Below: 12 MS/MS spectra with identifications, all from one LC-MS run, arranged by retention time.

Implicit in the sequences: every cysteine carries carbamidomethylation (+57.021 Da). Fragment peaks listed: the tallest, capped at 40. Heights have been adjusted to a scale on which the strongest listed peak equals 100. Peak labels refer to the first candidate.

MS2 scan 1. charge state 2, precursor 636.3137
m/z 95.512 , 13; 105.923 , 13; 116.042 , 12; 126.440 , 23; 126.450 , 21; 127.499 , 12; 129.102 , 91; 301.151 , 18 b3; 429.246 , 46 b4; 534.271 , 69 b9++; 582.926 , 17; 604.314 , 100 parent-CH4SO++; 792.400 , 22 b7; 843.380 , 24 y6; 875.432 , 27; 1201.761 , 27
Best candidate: KGDKPHEM[Oxidation]KW, 0.90
Formula: C56H86N16O16S

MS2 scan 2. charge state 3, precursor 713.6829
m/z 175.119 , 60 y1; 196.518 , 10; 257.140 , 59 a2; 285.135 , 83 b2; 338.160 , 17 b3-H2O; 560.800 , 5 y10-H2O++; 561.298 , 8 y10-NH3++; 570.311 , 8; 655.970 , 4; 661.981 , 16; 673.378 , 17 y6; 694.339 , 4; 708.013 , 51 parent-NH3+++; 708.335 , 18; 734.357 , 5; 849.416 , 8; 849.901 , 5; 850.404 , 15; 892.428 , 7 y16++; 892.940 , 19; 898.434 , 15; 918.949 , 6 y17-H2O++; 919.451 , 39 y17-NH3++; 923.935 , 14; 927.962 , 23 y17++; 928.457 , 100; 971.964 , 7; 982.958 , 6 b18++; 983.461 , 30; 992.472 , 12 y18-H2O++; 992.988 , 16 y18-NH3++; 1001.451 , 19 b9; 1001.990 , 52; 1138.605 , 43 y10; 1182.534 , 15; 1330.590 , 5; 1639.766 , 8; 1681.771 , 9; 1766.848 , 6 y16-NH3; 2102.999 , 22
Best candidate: HFASTEQAEPRPDEGGVRR, 0.90
Formula: C89H139N31O31

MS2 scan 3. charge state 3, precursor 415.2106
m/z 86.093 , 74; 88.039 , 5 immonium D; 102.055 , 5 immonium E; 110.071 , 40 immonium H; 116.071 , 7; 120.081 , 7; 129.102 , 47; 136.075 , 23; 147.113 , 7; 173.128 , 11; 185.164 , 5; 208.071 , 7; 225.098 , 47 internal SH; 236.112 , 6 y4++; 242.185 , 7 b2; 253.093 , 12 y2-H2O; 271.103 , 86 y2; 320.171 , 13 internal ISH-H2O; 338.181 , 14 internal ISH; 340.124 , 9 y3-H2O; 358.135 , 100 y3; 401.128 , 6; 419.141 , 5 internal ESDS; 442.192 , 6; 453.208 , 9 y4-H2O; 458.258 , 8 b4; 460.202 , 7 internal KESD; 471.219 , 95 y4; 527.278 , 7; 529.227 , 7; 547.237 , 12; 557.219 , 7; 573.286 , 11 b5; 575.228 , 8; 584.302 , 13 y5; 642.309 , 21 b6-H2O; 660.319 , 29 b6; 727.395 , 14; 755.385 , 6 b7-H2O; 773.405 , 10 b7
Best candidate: LKESDSLISHD, 0.98
Formula: C52H86N14O21

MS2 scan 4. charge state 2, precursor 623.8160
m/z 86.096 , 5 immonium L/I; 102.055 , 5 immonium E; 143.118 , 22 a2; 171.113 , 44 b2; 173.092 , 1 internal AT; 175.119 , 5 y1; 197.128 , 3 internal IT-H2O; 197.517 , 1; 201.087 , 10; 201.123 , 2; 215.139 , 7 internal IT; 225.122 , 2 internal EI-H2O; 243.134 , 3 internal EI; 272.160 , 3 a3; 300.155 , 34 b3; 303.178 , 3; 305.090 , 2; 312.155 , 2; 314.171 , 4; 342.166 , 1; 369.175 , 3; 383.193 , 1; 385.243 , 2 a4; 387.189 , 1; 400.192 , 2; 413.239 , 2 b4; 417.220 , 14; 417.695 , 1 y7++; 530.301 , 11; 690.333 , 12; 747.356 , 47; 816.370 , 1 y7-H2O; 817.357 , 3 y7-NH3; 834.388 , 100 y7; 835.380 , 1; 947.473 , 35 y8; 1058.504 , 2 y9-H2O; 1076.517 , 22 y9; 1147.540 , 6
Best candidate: AVEITEEQATR, 0.90
Formula: C51H87N15O21

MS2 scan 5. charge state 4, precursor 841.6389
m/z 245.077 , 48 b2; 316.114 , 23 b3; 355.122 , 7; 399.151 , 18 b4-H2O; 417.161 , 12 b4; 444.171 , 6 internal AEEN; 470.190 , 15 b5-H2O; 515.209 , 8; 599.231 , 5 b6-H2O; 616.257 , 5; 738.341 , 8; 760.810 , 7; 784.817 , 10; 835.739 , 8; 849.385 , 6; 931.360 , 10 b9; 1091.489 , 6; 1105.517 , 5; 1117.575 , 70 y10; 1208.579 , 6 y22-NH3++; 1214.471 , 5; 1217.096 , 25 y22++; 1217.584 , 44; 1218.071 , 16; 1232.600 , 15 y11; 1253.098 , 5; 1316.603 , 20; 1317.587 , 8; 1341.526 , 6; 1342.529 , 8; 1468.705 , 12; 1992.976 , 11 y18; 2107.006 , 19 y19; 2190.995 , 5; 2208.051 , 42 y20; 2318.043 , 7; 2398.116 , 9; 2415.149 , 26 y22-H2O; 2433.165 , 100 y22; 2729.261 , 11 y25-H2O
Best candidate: DEATAEENAPQTNGTTQHHVDPSEIKEEASK, 0.90
Formula: C137H215N41O58

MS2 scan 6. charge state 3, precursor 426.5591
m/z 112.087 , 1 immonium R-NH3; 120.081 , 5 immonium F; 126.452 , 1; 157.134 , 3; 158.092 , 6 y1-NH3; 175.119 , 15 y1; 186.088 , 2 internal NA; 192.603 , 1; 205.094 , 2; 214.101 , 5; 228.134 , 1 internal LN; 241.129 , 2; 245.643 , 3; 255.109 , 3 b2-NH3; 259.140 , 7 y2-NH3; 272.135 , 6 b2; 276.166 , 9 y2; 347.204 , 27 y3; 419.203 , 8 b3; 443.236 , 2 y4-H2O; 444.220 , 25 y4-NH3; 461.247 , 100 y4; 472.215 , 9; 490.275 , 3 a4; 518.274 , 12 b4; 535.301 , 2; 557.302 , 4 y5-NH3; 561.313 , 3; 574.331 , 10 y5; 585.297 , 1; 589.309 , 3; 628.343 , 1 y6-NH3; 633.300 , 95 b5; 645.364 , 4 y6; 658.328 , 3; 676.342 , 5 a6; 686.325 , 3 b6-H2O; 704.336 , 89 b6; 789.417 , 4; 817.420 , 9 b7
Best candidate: DRFVDALNATR, 0.99
Formula: C54H88N18O18

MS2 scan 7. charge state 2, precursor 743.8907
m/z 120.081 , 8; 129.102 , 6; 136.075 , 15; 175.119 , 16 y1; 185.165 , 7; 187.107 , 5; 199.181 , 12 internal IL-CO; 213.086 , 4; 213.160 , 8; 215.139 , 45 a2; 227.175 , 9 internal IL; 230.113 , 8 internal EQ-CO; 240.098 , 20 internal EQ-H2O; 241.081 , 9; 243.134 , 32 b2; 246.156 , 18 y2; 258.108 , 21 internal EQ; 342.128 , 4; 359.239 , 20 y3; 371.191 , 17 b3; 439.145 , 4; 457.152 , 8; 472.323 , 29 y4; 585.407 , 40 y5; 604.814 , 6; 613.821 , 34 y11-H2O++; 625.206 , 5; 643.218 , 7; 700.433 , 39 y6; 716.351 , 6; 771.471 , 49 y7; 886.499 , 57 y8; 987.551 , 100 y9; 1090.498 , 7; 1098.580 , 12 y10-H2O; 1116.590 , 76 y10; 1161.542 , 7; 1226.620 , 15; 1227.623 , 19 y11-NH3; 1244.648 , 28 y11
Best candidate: LEQETDADILLAR, 0.99
Formula: C63H107N17O24

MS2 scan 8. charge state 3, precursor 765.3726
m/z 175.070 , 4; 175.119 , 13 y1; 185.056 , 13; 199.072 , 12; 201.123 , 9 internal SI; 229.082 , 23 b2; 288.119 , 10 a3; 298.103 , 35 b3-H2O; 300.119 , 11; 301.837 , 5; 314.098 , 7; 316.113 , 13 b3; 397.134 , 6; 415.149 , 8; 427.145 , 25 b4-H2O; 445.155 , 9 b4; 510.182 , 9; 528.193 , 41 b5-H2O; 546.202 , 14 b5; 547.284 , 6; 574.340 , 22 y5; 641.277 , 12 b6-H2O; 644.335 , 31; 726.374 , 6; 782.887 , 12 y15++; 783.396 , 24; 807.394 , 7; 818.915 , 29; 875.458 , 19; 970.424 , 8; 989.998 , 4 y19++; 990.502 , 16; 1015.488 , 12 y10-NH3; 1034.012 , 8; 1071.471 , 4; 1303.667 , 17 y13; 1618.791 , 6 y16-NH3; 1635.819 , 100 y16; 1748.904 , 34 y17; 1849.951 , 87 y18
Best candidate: [Acetyl]-ADSETIANFASITGANDTAARR, 0.90
Formula: C94H152N30O37

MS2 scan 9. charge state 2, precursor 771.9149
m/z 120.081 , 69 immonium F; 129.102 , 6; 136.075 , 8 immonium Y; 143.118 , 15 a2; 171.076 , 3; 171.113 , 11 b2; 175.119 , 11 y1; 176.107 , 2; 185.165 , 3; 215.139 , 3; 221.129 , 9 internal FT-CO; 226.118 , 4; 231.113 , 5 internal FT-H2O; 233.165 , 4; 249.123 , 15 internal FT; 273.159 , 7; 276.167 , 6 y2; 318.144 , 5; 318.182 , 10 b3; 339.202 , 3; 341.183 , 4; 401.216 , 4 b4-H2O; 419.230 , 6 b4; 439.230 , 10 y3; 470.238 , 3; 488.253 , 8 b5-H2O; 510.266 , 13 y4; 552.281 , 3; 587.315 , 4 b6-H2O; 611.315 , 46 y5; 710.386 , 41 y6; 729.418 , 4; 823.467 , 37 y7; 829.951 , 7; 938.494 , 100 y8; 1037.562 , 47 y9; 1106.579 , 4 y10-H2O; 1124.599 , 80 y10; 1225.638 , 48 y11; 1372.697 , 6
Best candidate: GLFTSVDLVTAYTR, 0.99
Formula: C70H111N17O22

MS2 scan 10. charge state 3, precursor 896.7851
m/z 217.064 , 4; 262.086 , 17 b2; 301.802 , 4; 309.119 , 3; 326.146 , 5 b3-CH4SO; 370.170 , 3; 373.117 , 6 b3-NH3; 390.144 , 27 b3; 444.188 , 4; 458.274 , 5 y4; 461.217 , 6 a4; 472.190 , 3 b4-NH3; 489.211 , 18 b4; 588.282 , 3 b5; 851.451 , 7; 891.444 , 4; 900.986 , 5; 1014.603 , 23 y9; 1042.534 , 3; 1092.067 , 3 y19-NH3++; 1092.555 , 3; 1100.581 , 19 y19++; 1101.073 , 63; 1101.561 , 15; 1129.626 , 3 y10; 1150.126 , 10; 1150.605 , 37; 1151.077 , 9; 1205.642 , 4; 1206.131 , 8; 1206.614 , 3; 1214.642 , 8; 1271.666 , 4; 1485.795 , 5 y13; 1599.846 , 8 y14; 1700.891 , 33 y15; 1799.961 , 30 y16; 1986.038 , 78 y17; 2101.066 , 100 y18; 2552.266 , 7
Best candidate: M[Oxidation]NQVVDWVTNNLEDLSISRPVSR, 0.99
Formula: C114H186N34O39S

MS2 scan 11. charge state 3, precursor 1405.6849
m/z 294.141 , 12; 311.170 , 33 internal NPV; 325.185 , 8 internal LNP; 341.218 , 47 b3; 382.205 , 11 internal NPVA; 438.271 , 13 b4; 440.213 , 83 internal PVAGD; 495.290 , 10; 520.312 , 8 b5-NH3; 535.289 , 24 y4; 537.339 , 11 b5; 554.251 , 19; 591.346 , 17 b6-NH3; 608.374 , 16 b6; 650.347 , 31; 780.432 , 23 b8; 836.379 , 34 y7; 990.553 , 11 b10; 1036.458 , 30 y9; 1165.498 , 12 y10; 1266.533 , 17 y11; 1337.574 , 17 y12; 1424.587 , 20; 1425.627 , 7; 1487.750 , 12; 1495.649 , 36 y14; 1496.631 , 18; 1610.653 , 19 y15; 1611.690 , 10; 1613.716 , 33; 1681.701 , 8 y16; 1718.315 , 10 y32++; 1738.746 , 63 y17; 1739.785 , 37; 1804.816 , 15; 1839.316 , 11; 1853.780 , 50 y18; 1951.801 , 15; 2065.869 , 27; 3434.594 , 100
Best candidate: ILNPVAGDPLPLTIYESNLELVDGADASATEAEGEDKEMK, 0.90
Formula: C182H292N44O68S

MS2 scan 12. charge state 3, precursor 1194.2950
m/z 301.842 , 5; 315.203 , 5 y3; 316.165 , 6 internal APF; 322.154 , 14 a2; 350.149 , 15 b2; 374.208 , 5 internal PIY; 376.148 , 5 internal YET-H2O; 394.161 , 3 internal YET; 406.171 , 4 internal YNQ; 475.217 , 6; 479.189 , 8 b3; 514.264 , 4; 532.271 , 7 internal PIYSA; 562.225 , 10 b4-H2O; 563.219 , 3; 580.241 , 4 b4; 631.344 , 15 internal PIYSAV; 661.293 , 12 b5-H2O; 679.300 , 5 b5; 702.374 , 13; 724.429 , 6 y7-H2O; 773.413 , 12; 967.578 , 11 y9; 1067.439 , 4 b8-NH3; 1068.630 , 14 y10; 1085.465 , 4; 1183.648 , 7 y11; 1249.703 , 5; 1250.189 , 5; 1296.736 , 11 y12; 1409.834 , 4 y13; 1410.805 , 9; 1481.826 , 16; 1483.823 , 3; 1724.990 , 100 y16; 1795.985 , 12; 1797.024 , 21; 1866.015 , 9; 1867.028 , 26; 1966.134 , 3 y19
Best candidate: WYETVYNQPIYSAVAAPFALLDTPKLTNVAPK, 0.90
Formula: C170H254N38O47

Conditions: The analysed material came from Sordaria macrospora. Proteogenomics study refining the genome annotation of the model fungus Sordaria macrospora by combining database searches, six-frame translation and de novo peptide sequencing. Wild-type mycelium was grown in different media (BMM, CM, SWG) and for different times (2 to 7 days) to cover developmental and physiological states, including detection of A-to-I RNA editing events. The sample: strain: R19027 (wild type); genotype: wild type; genome: PRJNA391581; material: mycelium; time: 7 days; medium: BMM liquid medium; method: trypsin digestion, pH 8. The proteins underwent trypsin digestion.